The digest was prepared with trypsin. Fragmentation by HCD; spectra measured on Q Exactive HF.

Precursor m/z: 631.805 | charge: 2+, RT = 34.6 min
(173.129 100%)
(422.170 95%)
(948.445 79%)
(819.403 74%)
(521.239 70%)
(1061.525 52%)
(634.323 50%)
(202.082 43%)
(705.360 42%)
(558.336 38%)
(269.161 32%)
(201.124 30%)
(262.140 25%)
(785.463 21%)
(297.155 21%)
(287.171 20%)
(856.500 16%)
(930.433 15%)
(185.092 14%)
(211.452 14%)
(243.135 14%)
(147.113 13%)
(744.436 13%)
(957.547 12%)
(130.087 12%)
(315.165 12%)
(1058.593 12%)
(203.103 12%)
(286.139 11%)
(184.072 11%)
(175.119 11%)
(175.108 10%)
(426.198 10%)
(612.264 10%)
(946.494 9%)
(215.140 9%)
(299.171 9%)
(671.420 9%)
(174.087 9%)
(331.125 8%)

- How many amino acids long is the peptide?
  Peptide length = 12 residues.

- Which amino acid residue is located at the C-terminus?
  That is lysine (K).

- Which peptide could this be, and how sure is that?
  GGSLENALVC[+57.0215]DK (very high, 99%)

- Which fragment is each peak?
  int SL-CO = 173.129, y_3 = 422.170, y_8 = 948.445, y_7 = 819.403, y_4 = 521.239, y_9 = 1061.525, y_5 = 634.323, b_3 = 202.082, y_6 = 705.360, int SL = 201.124, y_2 = 262.140, b_4-H2O = 297.155, a_4 = 287.171, y_8-H2O = 930.433, int LE = 243.135, y_1 = 147.113, y_1-NH3 = 130.087, b_4 = 315.165, b_3-H2O = 184.072, b_5-H2O = 426.198, b_7-NH3 = 612.264, int LE-CO = 215.140, int NAL = 299.171, a_3 = 174.087
Looks chimeric with: TTTTANLGAALAR (2+), giving y_1 = 175.119, b_2 = 203.103, y_6 = 558.336, y_7 = 671.420, y_8 = 785.463, y_9 = 856.500, y_10 = 957.547, y_11 = 1058.593